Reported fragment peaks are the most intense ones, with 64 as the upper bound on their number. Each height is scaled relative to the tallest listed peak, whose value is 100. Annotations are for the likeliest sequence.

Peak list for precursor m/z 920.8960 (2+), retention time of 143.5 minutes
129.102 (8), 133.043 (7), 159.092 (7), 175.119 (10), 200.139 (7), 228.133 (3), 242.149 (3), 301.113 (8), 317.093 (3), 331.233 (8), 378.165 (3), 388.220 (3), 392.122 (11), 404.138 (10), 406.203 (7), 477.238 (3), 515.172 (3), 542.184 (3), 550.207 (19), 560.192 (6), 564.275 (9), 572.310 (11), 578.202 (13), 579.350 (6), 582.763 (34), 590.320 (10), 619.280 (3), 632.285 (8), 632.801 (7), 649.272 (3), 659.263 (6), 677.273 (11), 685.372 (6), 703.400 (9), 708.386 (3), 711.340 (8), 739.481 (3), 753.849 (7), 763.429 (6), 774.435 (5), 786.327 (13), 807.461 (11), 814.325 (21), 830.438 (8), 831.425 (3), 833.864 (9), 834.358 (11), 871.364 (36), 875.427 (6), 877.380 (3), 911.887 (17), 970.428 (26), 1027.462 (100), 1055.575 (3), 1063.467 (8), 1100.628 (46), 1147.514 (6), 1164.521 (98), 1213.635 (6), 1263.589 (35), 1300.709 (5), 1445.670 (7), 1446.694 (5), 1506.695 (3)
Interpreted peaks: y1 +R = 175.119; y4 +SGS = 406.203; y5 +A = 477.238; y6 +S = 564.275; y7 +F = 711.340; y10 +GVC(+57.02) = 1027.462; y11 +H = 1164.521; y11²⁺ = 582.763; y12 +V = 1263.589; y14 +GW = 1506.695; y14²⁺ = 753.849; y15²⁺ +C(+57.02) = 833.864; y16²⁺ +S = 877.380; b4 = 392.122; b5 +W = 578.202; b6 +V = 677.273; b7 +H = 814.325; b9 +GV = 970.428; b3-H2O = 317.093; b5-H2O = 560.192; b6-H2O = 659.263; a5 = 550.207; a6 = 649.272; parent-H2O²⁺ = 911.887; int. C(+57.02)GW = 404.138; Imm-C(cam) = 133.043; Imm-W = 159.092; y15²⁺ M+1 = 834.358
Possible peptides:
  SSC(+57.02)GWVHGVC(+57.02)FSASGSR, 0.99
Modified residues: carbamidomethylation on C3 and carbamidomethylation on C10 | Calculated monoisotopic mass: 1839.7781 Da | Matched intensity: 63% | Bond coverage: 13 of 16 | Organism: Homo sapiens | Observed mass: 1839.777 Da | Residues whose order the peaks leave open: G8-V9, S14-S16

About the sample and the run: Sample species: Homo sapiens. Sample details: material: peripheral blood mononuclear cell nuclear extract; treatment: none (nuclear proteome); extract: nuclear extract, FASP digest; method: label-free, SAX fractionation; fraction: SAX pH 11. How were the ions fragmented? By HCD.